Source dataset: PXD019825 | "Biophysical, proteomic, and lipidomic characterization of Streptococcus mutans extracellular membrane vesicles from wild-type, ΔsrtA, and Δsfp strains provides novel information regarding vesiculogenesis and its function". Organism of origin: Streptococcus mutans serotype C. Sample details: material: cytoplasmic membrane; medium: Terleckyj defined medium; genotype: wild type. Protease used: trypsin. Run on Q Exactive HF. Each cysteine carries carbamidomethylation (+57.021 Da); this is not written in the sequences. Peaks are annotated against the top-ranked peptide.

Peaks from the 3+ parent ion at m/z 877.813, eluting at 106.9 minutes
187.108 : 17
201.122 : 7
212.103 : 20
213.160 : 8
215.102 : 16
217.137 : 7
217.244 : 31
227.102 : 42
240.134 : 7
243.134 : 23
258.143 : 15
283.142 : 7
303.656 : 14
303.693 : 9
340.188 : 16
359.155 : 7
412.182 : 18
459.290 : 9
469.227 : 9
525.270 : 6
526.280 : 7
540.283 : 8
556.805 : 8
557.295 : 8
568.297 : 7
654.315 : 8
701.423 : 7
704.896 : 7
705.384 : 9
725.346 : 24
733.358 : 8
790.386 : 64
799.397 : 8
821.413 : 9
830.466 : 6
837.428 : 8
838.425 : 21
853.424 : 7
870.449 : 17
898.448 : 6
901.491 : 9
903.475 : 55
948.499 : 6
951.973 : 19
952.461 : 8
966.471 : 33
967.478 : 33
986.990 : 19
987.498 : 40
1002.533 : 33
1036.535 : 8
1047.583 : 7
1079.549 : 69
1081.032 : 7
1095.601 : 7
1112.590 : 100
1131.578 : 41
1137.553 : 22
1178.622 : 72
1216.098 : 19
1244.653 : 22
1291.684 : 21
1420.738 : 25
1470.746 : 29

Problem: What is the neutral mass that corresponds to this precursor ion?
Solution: 2630.417 Da, obtained as 3 × (m/z − 1.00728).

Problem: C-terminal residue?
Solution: K = lysine.

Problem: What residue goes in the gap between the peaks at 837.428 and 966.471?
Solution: The residue matching the gap of 129.043 is glutamate (E), residue mass 129.043.

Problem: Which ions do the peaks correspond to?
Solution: 459.290 is y4, 701.423 is y6, 830.466 is y7, 901.491 is y8, 1112.590 is y10, 556.805 is y10(2+), 837.428 is b7, 966.471 is b8, 1079.549 is b9, 540.283 is b9(2+), 1178.622 is b10, 1291.684 is b11, 1420.738 is b12, 258.143 is y2-NH3, 705.384 is b6-NH3, 217.137 is a2, 283.142 is int(PNA), 412.182 is int(PNAE), 967.478 is b8 isotope

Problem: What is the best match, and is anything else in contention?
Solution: MLLQVHDEIVLEVPNAELEAIQK
Assignment confidence: very likely
Another precursor seems to contribute: DVAPEIEVIGVEAMGAR, 2+, precursor 878.45. Ions: 215.102 is b2, 790.386 is y8, 853.424 is b8, 903.475 is y9, 1002.533 is y10, 1131.578 is y11